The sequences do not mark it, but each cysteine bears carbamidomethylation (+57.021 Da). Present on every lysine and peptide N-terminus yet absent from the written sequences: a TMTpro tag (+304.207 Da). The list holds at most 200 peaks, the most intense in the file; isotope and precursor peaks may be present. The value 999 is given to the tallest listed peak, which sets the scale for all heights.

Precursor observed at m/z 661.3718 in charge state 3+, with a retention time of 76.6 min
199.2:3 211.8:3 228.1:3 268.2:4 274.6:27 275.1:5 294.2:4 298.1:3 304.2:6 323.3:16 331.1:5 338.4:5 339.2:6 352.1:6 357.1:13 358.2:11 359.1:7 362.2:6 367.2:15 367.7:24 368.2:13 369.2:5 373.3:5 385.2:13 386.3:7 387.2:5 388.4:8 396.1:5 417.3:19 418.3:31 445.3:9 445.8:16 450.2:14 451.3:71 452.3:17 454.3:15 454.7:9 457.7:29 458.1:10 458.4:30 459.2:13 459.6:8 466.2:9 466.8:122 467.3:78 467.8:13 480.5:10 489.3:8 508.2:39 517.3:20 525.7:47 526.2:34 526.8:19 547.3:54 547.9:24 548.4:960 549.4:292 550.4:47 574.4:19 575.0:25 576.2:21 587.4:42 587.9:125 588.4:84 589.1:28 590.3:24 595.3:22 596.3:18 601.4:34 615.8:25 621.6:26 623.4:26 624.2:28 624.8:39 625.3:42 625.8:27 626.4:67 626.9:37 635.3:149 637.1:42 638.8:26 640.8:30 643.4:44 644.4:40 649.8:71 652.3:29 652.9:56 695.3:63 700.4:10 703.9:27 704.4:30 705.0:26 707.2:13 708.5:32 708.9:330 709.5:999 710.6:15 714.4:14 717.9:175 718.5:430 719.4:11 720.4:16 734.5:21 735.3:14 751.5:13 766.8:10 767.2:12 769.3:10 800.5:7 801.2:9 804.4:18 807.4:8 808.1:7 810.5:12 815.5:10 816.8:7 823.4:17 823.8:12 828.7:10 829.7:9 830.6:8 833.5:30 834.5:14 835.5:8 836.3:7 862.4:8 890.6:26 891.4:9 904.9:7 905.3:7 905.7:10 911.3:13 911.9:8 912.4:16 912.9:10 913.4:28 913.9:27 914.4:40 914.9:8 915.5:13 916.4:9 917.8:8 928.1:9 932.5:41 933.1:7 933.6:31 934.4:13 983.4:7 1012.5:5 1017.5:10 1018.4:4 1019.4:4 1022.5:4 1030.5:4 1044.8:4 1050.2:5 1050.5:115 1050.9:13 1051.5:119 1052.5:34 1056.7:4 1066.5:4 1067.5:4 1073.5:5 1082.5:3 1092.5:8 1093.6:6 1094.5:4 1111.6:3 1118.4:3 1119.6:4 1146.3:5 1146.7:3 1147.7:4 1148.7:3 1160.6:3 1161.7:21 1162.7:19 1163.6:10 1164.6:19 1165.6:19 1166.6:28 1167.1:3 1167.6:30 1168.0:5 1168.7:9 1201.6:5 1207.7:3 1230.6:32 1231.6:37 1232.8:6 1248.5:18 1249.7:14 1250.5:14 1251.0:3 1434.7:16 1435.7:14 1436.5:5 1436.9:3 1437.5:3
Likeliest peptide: LTGSGLGCPTWPK
ID confidence: near certain, 99%
Modifications: only the fixed ones; Formula: C77[13C]14H146N18[15N]4O24S; Monoisotopic mass: 1981.0952 Da; Error: -0.8 ppm; Bond coverage: 7 of 12; Organism: Streptomyces formicae; Measured neutral mass: 1981.094 Da; Residues the ladder does not order: L1-G3, S4-L6, P9-T10
Fragment ions: 548.4 [y2], 708.9 [b11-H2O 2+], 549.4 [y2 13C], 717.9 [b11 2+], 635.3 [a4], 466.8 [y5 2+], 1050.5 [b8], 451.3 [y1], 525.7 [b8 2+], 932.5 [y5], 624.8 [b10 2+], 1230.6 [b10-H2O], 833.5 [b6], 703.9 [y10 2+], 890.6 [b7], 734.5 [y3], 452.3 [y1 13C], 834.5 [b6 13C], 891.4 [b7 13C]

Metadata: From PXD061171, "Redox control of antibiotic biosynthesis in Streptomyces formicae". Sample origin: Streptomyces formicae. The sample: material: whole-cell biomass; medium: SFM agar; time: 5 days growth. The proteins had been digested by trypsin. Peptides were fragmented with CID and the spectra were recorded on Orbitrap Eclipse. Expect fragment mass errors of up to 0.5 m/z.